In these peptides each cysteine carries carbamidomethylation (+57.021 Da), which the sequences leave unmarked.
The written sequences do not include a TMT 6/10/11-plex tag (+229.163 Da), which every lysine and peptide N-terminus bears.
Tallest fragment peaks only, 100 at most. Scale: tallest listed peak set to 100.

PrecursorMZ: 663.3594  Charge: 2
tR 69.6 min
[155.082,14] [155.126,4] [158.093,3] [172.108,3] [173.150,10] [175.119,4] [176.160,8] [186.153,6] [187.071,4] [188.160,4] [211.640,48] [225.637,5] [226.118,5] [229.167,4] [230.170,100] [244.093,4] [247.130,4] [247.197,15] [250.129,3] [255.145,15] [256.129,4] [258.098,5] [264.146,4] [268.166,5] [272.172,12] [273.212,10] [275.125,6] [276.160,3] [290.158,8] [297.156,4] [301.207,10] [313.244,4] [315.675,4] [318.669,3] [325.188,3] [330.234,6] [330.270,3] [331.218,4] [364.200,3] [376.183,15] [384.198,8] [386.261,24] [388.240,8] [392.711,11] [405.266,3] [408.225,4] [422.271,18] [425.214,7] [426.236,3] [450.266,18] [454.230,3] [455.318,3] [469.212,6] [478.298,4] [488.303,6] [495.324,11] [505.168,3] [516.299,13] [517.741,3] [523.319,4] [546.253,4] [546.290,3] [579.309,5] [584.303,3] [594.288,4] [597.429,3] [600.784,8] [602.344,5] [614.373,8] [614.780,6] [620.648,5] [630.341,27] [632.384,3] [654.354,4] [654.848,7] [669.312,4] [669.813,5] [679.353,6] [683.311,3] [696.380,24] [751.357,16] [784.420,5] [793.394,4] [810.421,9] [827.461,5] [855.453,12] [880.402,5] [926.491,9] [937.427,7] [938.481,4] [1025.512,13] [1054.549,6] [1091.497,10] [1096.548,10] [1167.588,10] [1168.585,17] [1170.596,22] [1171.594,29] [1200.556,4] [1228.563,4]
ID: ASQNPGAAQPR
Certainty: 99%
Modified residues: only the fixed ones; Matched intensity: 39%; Backbone bonds with an ion: 9 of 10; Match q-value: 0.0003; Protein match: Melanoma-associated antigen D1 (MAGED1, Q9Y5V3); Taxon: Homo sapiens
Explained peaks: 230.170 -> intact tag, 630.341 -> b4+, 696.380 -> y7+, 255.145 -> y2-NH3+, 516.299 -> b3+, 1025.512 -> y10+, 855.453 -> b7+, 272.172 -> y2+, 273.212 -> a1+, 301.207 -> b1+, 926.491 -> b8+, 810.421 -> y8+, 388.240 -> b2+, 425.214 -> int. PGAAQ, 654.848 -> precursor-NH3++, 679.353 -> y7-NH3+, 1054.549 -> b9+, 488.303 -> a3+, 784.420 -> b6+, 602.344 -> a4+, 827.461 -> a7+, 226.118 -> int. PGA, 938.481 -> y9+, 175.119 -> y1+, 297.156 -> int. AQP, 793.394 -> y8-NH3+, 654.354 -> precursor-H2O++, 158.093 -> y1-NH3+

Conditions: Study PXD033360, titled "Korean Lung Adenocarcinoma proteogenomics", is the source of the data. Sample species: Homo sapiens. Experimental condition: material: lung tissue; clinical group: never-smoker lung adenocarcinoma without EGFR or ALK alteration; extract: tryptic peptides, high-pH reversed-phase fraction, global proteome; fraction: 20. Digestion enzyme: trypsin. For these measurements the instrument was Q Exactive and fragmentation was done by HCD.